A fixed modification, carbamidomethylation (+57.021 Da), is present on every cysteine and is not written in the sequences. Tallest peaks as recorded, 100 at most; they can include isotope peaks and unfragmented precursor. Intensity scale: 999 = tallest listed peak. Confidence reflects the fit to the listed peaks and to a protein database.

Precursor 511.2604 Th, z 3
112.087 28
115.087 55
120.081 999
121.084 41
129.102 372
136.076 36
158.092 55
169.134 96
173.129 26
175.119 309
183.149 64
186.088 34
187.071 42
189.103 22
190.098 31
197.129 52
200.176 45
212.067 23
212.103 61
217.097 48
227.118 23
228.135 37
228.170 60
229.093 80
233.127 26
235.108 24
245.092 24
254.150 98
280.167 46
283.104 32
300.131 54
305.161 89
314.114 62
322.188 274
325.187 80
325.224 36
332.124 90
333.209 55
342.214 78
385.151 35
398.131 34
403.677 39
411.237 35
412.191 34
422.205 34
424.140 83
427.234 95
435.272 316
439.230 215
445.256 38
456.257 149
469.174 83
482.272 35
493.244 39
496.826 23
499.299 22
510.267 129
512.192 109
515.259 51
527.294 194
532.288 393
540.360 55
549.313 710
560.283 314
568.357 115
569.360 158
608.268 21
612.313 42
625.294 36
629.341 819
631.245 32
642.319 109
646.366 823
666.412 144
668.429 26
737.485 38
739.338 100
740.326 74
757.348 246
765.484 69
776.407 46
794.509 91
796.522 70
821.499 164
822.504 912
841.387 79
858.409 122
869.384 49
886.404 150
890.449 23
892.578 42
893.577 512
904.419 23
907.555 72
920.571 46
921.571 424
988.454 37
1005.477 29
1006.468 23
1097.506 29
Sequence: KVNNADD[-18.0106]FPNLFR
Estimated confidence: weak
Precursor neutral mass: 1530.759 Da
Fragment matches:
imm R-NH3: 112.087
imm F: 120.081
imm F isotope: 121.084
y(1)-NH3: 158.092
y(1): 175.119
internal NA: 186.088
internal AD: 187.071
a(2): 200.176
internal PN: 212.103
internal D[-18.0106]F-CO: 217.097
internal NL: 228.135
b(2): 228.170
internal NN: 229.093
internal D[-18.0106]F: 245.092
internal NNA: 300.131
y(2)-NH3: 305.161
y(2): 322.188
b(3)-NH3: 325.187
b(3): 342.214
internal NADD[-18.0106]: 398.131
y(3): 435.272
b(4)-NH3: 439.230
b(4): 456.257
a(5): 499.299
b(5): 527.294
y(4)-NH3: 532.288
y(4): 549.313
b(6)-NH3: 625.294
y(5)-NH3: 629.341
b(6): 642.319
y(5): 646.366
b(7): 739.338
y(6)-NH3: 776.407
a(8): 858.409
b(8)-NH3: 869.384
b(8): 886.404
y(7): 890.449
y(8)-NH3: 988.454
y(8): 1005.477
b(10): 1097.506

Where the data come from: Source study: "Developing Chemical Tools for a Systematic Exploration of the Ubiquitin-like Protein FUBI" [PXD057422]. The origin of the sample is Homo sapiens. Protease: trypsin. The peptides were measured on Orbitrap Exploris 480. The software merged each recognised isotope cluster into one peak at charge 1.